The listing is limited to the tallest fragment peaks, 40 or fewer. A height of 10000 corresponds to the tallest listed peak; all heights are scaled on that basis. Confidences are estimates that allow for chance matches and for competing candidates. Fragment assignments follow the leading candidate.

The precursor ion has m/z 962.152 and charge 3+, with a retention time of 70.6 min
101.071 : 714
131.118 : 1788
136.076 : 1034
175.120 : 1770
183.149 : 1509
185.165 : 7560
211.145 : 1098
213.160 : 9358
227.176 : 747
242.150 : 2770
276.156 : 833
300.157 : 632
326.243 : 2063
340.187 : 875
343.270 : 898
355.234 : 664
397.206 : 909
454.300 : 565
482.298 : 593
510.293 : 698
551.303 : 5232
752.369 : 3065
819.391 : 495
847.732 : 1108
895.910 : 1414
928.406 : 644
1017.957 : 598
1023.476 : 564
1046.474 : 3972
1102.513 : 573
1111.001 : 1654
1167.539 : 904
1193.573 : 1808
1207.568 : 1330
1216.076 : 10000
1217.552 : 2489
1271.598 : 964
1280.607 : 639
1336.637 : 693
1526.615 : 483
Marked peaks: 175.120 (y1); 551.303 (y4); 276.156 (y4(2+)); 752.369 (y12(2+)); 895.910 (y15(2+)); 1017.957 (y17(2+)); 1046.474 (y18(2+)); 1111.001 (y19(2+)); 1167.539 (y20(2+)); 1216.076 (y21(2+)); 1336.637 (y23(2+)); 213.160 (b2); 326.243 (b3); 454.300 (b4); 1207.568 (y21-17(2+)); 1271.598 (y22-17(2+)); 185.165 (a2); 183.149 (int(PL-28)); 211.145 (int(PL)); 227.176 (int(IL)); 242.150 (int(LQ)); 300.157 (int(LEG)); 340.187 (int(PLE)); 355.234 (int(ILQ)); 397.206 (int(PLEG)); 510.293 (int(PLEGI)); 101.071 (imm Q); 136.076 (imm Y)
Leading candidate: VILQPLEGIMGS[Formyl]DYINANYVDGYRR
Conf.: 40%
Precursor neutral mass: 2883.434 Da

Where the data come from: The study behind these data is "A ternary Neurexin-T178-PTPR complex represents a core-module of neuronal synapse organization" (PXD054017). The study's record names Mus musculus and Rattus norvegicus. Experimental condition: genotype: T178B knockdown (shRNA); treatment: affinity purification with anti-PTPRS; method: Q Exactive HF-X, HCD top25. The peptides come from proteins digested with trypsin.